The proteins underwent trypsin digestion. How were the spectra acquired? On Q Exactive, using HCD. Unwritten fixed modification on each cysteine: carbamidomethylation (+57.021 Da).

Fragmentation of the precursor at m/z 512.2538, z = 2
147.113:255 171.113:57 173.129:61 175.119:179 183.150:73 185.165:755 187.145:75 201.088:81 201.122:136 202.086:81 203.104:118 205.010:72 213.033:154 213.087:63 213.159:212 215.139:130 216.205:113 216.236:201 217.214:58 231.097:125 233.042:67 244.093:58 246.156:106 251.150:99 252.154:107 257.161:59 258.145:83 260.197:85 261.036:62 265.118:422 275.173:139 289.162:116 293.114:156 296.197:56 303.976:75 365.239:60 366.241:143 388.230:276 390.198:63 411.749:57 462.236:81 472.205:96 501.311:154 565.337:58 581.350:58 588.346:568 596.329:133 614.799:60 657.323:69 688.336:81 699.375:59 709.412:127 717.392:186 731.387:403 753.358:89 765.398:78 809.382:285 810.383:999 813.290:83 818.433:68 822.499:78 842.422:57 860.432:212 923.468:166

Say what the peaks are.
y(1) (147.113), y(2) (260.197), y(6) (731.387), y(7) (860.432), b(2) (293.114), y(7)-H2O (842.422), a(2) (265.118)

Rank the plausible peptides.
YENEDLIK
Probability correct: 95%
Alternatives: none in contention

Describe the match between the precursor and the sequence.
theoretical_mz=512.2533; error=+1.0 ppm.

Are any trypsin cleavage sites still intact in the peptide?
Missed cleavages: none.

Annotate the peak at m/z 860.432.
That peak, m/z 860.432, is y(7): the last 7 residues (ENEDLIK), charge 1+.

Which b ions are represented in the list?
b2.